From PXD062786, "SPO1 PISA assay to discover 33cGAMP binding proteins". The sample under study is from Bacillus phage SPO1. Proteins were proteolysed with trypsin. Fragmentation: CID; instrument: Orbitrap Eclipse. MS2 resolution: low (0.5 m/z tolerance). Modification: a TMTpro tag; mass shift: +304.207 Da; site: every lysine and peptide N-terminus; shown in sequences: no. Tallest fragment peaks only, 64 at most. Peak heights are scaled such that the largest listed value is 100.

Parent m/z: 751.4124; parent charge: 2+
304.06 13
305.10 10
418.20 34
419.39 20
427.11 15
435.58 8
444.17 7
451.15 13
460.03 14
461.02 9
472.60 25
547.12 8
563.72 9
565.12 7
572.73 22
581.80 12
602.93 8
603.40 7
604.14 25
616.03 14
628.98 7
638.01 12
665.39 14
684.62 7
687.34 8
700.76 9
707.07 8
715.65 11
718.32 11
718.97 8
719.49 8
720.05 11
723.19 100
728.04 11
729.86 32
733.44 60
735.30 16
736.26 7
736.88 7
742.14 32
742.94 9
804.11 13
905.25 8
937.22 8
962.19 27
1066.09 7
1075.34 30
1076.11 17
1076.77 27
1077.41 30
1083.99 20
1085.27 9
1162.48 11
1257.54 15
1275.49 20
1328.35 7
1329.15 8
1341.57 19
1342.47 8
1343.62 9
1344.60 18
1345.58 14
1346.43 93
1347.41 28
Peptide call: IEEQTGISLAH
Est. probability: 0.99
Modified residues: only the fixed ones
Formula: C59[13C]7H109N15[15N]2O22
Mass error: -0.4 ppm
Matched intensity: 31%
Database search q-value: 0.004
From protein: Gp27.9 (27.9, B6V2I8)
Observed mass: 1500.810 Da
Peptide ends: one end was not made by the enzyme
Order not fixed by the main ion series: E3-Q4
Assigned peaks: 418.20 is b1; 427.11 is y4; 547.12 is b2; 742.14 is prec-H2O^2; 804.11 is b4; 905.25 is b5; 937.22 is y9-H2O; 962.19 is b6; 1075.34 is b7; 1162.48 is b8; 1257.54 is b9-H2O; 1275.49 is b9; 1328.35 is b10-H2O; 1346.43 is b10; 1347.41 is b10 iso1